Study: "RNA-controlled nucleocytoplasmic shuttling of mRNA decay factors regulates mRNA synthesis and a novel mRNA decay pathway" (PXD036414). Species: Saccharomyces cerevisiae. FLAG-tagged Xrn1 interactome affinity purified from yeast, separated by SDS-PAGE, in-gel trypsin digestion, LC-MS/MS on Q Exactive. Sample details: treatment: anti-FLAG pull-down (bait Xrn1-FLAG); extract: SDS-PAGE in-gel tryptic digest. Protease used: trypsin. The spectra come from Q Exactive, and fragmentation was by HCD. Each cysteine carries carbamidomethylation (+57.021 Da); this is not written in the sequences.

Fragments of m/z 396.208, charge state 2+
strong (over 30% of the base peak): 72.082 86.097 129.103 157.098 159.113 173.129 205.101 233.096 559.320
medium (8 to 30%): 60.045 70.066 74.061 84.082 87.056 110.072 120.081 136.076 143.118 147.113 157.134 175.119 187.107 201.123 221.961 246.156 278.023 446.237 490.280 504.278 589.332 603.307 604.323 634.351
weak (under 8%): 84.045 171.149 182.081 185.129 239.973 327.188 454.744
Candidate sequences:
  TMIAEAR (confidence 0.95)
Modifications: none; Molecular formula: C32H58N10O11S; Bonds covered: 4 of 6; Protein match: Nucleolar GTP-binding protein 1 (NOG1, Q02892); Location: 502-508; Neutral mass: 790.401 Da
Fragment matches: y1 175.119; y2 246.156; y4 446.237; y5 559.320; b2 233.096; a1 74.061; a2 205.101; immonium E-H2O 84.045; immonium L/I 86.097